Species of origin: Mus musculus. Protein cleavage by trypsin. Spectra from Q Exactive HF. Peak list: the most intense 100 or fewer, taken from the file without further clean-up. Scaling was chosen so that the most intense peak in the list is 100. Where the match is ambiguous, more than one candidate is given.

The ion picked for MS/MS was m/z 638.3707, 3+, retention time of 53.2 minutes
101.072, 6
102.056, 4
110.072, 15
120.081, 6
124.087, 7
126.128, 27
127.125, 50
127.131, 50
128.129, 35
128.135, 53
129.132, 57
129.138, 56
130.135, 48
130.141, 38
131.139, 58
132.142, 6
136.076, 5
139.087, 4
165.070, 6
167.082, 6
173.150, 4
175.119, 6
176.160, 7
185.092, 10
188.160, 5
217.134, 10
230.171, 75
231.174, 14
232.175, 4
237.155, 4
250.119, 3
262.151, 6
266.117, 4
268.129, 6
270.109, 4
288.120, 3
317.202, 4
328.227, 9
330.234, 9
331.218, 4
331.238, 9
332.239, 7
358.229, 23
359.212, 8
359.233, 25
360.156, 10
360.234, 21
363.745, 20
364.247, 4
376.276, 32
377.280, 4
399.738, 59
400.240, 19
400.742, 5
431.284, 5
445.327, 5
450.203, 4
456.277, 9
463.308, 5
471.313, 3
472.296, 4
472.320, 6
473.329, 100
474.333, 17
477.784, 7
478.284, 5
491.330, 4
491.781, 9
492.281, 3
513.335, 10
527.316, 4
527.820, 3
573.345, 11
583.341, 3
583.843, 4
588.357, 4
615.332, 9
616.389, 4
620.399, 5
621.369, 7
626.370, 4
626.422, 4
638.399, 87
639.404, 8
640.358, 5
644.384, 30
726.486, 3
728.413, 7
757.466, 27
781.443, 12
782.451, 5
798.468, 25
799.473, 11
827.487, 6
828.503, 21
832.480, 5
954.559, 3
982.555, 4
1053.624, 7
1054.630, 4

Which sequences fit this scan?
(+229.16)-SRPIDPSVPFDPK(+229.16) (prob. 99%)

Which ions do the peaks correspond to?
120.08 → immonium F
126.13 → reporter
127.13 → reporter
127.13 → reporter
128.13 → reporter
128.14 → reporter
129.13 → reporter
129.14 → reporter
130.14 → reporter
130.14 → reporter
131.14 → reporter
132.14 → reporter isotope
230.17 → whole tag
231.17 → whole tag isotope
232.18 → whole tag 2nd isotope
237.16 → b2²⁺
317.20 → b1
359.21 → y4-H2O²⁺
360.16 → int PFD
376.28 → y1
377.28 → y1 isotope
399.74 → b5²⁺
400.24 → b5²⁺ isotope
400.74 → b5²⁺ 2nd isotope
456.28 → b2-NH3
473.33 → y2
474.33 → y2 isotope
491.78 → b7²⁺
492.28 → b7²⁺ isotope
588.36 → y3
781.44 → b5-NH3
782.45 → b5-NH3 isotope
798.47 → b5
799.47 → b5 isotope
832.48 → y5
954.56 → a7
982.56 → b7

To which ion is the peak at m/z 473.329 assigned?
It is y2 at m/z 473.329: the last 2 residues (PK), charge 1+.